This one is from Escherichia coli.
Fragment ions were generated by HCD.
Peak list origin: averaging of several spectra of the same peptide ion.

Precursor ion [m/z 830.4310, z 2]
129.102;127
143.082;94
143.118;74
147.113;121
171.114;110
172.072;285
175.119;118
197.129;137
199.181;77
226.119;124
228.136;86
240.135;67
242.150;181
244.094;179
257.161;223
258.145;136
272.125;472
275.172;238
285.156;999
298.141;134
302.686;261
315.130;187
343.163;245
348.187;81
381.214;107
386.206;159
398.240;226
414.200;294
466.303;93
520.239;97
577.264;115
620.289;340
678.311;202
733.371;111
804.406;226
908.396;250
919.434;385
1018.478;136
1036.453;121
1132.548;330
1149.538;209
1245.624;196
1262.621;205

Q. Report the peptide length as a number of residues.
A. The peptide has 16 residues.

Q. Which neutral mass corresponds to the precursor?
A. Subtract 1.00728 from the m/z and multiply the result by 2: 1658.847 Da.

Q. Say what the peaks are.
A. y(1) (147.113), y(3) (348.187), y(5) (520.239), y(6) (577.264), y(7) (678.311), y(9) (908.396), y(10) (1036.453), y(11) (1149.538), y(12) (1262.621), b(2) (172.072), b(3) (285.156), b(4) (398.240), y(1)-H2O (129.102), b(4)-NH3 (381.214), a(3) (257.161), int GL-CO (143.118), int GL (171.114), int LQ (242.150)

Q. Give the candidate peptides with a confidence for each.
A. NGLILLQTETGGDNSK, 0.99

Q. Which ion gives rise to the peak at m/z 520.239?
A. m/z 520.239 corresponds to y(5), i.e. the last 5 residues (GDNSK), charge 1+.

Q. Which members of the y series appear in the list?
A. y1, y3, y5, y6, y7, y9, y10, y11 and y12.